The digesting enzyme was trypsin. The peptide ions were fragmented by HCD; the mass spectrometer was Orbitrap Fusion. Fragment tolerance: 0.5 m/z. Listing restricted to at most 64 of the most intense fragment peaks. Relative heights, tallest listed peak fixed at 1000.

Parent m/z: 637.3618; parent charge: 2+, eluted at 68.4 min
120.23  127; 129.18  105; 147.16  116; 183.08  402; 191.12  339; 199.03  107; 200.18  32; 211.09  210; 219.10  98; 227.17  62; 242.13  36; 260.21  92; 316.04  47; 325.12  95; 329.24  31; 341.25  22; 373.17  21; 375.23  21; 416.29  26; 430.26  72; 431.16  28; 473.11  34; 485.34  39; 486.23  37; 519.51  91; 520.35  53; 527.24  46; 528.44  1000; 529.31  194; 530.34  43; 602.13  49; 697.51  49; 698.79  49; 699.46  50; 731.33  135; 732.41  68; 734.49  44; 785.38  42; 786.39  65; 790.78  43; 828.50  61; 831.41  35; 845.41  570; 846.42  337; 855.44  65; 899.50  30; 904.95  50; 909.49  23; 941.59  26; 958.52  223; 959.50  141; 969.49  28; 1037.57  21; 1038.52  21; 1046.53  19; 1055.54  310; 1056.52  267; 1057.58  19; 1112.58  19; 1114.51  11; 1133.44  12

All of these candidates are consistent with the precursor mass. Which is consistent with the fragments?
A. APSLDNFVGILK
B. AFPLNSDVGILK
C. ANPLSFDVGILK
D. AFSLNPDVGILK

B
Series b and y, matched ions: 7 for A, 13 for B, 6 for C and 10 for D.

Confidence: high
Fragment assignments: 120.23 (imm(F)), 129.18 (y(1)-H2O), 147.16 (y(1)), 191.12 (a(2)), 219.10 (b(2)), 242.13 (y(2)-H2O), 260.21 (y(2)), 316.04 (b(3)), 373.17 (y(3)), 430.26 (y(4)), 431.16 (y(4) isotope), 519.51 (y(10)-H2O 2+), 528.44 (y(10) 2+), 529.31 (y(5)), 530.34 (y(5) isotope), 731.33 (y(7)), 732.41 (y(7) isotope), 828.50 (y(8)-NH3), 845.41 (y(8)), 846.42 (y(8) isotope), 941.59 (y(9)-NH3), 958.52 (y(9)), 959.50 (y(9) isotope), 1037.57 (y(10)-H2O), 1038.52 (y(10)-NH3), 1055.54 (y(10))